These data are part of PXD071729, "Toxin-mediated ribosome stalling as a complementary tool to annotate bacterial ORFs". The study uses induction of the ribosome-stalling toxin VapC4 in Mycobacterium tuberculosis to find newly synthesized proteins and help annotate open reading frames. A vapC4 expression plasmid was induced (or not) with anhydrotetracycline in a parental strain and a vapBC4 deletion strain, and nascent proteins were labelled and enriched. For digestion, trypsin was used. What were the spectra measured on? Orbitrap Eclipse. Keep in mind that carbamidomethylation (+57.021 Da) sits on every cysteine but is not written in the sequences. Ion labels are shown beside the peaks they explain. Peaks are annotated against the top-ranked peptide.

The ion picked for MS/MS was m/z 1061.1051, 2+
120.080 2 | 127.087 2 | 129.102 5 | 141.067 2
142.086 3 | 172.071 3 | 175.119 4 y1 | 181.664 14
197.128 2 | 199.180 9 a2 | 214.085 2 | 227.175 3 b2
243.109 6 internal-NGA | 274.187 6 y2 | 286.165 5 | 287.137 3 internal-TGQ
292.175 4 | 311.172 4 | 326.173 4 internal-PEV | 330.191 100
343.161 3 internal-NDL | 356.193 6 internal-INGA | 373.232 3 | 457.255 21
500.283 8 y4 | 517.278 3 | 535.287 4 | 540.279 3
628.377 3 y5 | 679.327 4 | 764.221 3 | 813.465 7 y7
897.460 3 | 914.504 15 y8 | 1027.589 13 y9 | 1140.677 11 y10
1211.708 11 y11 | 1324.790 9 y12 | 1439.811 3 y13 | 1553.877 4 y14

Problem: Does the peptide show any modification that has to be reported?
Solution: The answer is no.

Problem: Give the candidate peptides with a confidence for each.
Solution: LINGAVNDLALITGQKPEVR
Assignment confidence: firm, 99%
Could also be: none